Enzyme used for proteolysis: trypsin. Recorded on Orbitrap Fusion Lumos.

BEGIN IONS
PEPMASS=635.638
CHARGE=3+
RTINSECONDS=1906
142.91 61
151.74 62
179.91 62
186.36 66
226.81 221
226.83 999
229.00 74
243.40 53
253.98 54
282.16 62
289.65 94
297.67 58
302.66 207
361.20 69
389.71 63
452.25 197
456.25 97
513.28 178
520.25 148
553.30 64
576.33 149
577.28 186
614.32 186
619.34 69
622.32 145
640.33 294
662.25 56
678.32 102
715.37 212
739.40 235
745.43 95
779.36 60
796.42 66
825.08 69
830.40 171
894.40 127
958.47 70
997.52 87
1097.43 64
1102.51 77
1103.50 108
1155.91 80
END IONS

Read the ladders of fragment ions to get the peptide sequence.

The neutral mass is 1903.892 Da for the 3+ precursor at m/z 635.638.

y series from the C-terminal end, starting value H2O + H+ (19.018):
y 520.25: +501.23 = an unresolved gap
y 577.28: +57.03 = G
y 678.32: +101.04 = T
y 779.36: +101.04 = T
y 894.40: +115.04 = D
From the end of the y ladder to the whole peptide (MH+): 1010.50 = an unresolved gap

b series, N-terminal end first, starting from the mass of a proton (1.007):
b1 452.25: +451.24 = M(+15.99) with the terminal +304.21
b2 553.30: +101.05 = T
b3 640.33: +87.03 = S
b4 739.40: +99.07 = V
b5 796.42: +57.02 = G

The complement of y 894.40 lies 215.09 from b 796.42: perhaps N + T, or Q + S (order unknown)

Combined: [TMTpro]-M[Oxidation]TSVG<215.09>DTTG<501.23>. These steps give only the mass of each gap.

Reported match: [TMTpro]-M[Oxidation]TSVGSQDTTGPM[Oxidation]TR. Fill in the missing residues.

215.09: SQ, 215.091 by calculation
501.23: PM[Oxidation]TR, 501.237 by calculation
Whole peptide: calculated 1903.894 Da, measured 1903.892.

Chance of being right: 0.99
Assignments:
m/z 452.25: b1
m/z 456.25: y4-CH4SO
m/z 513.28: y5-CH4SO
m/z 520.25: y4
m/z 553.30: b2
m/z 576.33: b3-CH4SO
m/z 577.28: y5
m/z 614.32: y6-CH4SO
m/z 622.32: b3-H2O
m/z 640.33: b3
m/z 678.32: y6
m/z 715.37: y7-CH4SO
m/z 739.40: b4
m/z 779.36: y7
m/z 796.42: b5
m/z 830.40: y8-CH4SO
m/z 894.40: y8
m/z 1102.51: y11-CH4SO